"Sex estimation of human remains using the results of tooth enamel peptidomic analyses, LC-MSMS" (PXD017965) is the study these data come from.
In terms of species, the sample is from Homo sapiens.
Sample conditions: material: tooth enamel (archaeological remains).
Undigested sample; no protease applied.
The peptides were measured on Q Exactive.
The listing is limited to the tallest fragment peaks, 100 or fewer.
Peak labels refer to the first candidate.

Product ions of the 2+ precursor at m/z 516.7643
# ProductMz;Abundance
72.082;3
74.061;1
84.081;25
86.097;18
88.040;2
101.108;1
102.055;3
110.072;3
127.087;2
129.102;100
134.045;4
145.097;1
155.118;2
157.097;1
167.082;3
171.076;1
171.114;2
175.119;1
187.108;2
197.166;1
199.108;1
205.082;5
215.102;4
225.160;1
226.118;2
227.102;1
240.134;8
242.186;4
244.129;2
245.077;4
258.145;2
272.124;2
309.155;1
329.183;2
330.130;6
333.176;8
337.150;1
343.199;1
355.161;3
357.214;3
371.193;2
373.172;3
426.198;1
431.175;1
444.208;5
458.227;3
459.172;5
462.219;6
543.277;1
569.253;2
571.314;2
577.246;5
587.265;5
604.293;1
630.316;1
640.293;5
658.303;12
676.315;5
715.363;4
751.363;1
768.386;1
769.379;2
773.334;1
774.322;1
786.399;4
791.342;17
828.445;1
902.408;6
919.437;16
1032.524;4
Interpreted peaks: 72.082 [imm V], 84.081 [imm K-NH3], 86.097 [imm L/I], 88.040 [imm D], 101.108 [imm K], 102.055 [imm E], 134.045 [y1], 205.082 [y2], 225.160 [b2-NH3], 242.186 [b2], 329.183 [internal EKA], 330.130 [internal DVD], 333.176 [y3], 343.199 [internal KDV], 355.161 [internal DEK-H2O], 357.214 [b3], 373.172 [internal DEK], 444.208 [y4-H2O], 458.227 [internal KDVD], 459.172 [internal DVDE], 462.219 [y4], 571.314 [b5], 577.246 [y5], 658.303 [y6-H2O], 676.315 [y6], 773.334 [y7-H2O], 774.322 [y7-NH3], 791.342 [y7], 828.445 [b7], 902.408 [y8-NH3], 919.437 [y8], 1032.524 [p]
Proposed peptide: IKDVDEKAD (near certain, 99%)
Bonds covered: 8 of 8
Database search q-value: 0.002
Taxon: Homo sapiens
Neutral mass: 1031.514 Da
Order not shown by the fragments: none